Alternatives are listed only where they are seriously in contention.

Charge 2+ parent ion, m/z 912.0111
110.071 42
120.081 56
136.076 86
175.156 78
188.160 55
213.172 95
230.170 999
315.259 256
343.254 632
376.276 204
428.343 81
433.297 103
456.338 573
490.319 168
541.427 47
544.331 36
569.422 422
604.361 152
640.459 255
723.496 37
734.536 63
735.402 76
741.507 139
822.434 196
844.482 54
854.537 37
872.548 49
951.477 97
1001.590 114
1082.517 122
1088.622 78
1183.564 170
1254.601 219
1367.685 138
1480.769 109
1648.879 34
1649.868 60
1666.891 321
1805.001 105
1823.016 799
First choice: (tmt)-LLLATMESMNGGK(tmt), 0.99
Modifications: a TMT 6/10/11-plex tag on the N-terminus and a TMT 6/10/11-plex tag on K13
Elemental formula: C73[13C]8H141N17[15N]2O23S2
Monoisotopic mass: 1822.0098 Da
Intensity explained: 85%
Bond coverage: 12 of 12
Protein match: Aldehyde dehydrogenase 1A1 (ALDH1A1, P00352)
Organism: Homo sapiens
Measured neutral mass: 1822.008 Da
Stretches of unproven order: none
Annotated peaks:
  376.28 y1+
  433.30 y2+
  490.32 y3+
  604.36 y4+
  735.40 y5+
  822.43 y6+
  951.48 y7+
  1082.52 y8+
  1183.56 y9+
  1254.60 y10+
  1367.69 y11+
  1480.77 y12+
  343.25 b1+
  456.34 b2+
  569.42 b3+
  640.46 b4+
  741.51 b5+
  872.55 b6+
  1001.59 b7+
  1088.62 b8+
  723.50 b5-H2O+
  854.54 b6-H2O+
  315.26 a1+
  428.34 a2+
  541.43 a3+
  1823.02 precursor+
  230.17 whole tag

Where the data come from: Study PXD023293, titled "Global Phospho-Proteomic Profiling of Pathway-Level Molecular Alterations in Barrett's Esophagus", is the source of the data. Origin (species): Homo sapiens. Sample details: material: esophageal biopsy; multiplexed: Barrett's esophagus, paired adjacent normal and non-Barrett's control biopsies. The peptides come from proteins digested with trypsin. Mass spectrometer used: Q Exactive HF-X. Where isotope peaks gave a fragment's charge, it was converted to its singly charged m/z.